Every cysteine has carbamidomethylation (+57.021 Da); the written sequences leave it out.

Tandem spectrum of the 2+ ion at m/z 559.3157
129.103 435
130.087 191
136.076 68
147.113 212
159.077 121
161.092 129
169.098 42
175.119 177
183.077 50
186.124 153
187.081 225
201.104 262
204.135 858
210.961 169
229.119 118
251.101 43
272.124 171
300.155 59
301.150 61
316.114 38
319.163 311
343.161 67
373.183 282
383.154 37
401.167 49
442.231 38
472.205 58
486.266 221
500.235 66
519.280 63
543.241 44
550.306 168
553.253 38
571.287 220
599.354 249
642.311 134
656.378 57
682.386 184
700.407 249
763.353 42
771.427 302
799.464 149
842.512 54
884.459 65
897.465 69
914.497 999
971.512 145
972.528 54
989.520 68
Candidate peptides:
- RTDIITVDGK, probability 99%
Share of listed intensity explained: 66%; Bonds covered: 7 of 9; Organism: Brucella abortus; Measured neutral mass: 1116.617 Da
Peak labels: 147.113 y1 | 204.135 y2 | 319.163 y3 | 519.280 y5 | 373.183 b3 | 486.266 b4 | 599.354 b5 | 700.407 b6 | 799.464 b7 | 914.497 b8 | 971.512 b9 | 129.103 y1-18 | 130.087 y1-17 | 186.124 y2-18 | 301.150 y3-18 | 682.386 b6-18 | 897.465 b8-17 | 550.306 precursor-18^2+ | 229.119 int DI | 272.124 int VDG

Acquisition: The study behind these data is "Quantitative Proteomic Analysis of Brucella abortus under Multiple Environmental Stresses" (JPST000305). The sample under study is from Brucella abortus. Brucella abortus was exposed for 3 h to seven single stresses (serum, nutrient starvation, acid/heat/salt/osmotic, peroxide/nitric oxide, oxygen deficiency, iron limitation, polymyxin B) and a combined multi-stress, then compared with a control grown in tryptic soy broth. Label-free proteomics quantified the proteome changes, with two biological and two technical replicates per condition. Sample conditions: strain: 104-M; material: cells. The digestion used trypsin. The instrument was Q Exactive.